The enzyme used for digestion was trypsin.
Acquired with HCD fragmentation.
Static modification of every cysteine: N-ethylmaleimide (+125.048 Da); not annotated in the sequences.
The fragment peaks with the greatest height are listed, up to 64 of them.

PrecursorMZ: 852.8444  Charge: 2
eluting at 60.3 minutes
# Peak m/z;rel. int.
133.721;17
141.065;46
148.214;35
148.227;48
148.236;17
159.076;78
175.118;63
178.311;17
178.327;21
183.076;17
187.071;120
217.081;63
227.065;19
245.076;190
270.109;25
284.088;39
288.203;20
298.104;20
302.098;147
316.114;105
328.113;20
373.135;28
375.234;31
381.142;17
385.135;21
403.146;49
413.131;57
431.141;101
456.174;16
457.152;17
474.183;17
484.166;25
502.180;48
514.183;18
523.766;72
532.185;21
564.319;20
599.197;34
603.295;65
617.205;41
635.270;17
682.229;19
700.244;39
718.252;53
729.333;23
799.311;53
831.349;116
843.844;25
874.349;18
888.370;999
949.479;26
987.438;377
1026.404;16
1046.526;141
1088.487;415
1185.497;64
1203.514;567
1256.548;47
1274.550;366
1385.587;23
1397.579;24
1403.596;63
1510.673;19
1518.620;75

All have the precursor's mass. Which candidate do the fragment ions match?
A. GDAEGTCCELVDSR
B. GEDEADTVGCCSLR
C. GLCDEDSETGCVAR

GEDEADTVGCCSLR, listed as B. Looking at matched b and y ions, we get 2 for A, 19 for B and 1 for C.

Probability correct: 99%
Fragment assignments: 888.37 (y6) | 1203.51 (y9) | 1088.49 (y8) | 987.44 (y7) | 1274.55 (y10) | 245.08 (ED internal) | 302.10 (b3) | 187.07 (b2) | 831.35 (y5) | 316.11 (DEA internal) | 431.14 (b4) | 159.08 (a2) | 1518.62 (y12) | 603.30 (y4) | 1185.50 (y9-H2O) | 175.12 (y1) | 1403.60 (y11) | 217.08 (DT internal) | 413.13 (b4-H2O) | 799.31 (b8-H2O) | 718.25 (b7) | 403.15 (a4) | 502.18 (b5) | 1256.55 (y10-H2O) | 617.21 (b6) | 284.09 (b3-H2O) | 700.24 (b7-H2O) | 599.20 (b6-H2O) | 375.23 (y3) | 843.84 (precursor-H2O++) | 484.17 (b5-H2O) | 1385.59 (y11-H2O) | 298.10 (DEA-H2O internal) | 288.20 (y2) | 227.07 (ED-H2O internal) | 874.35 (b9) | 474.18 (a5)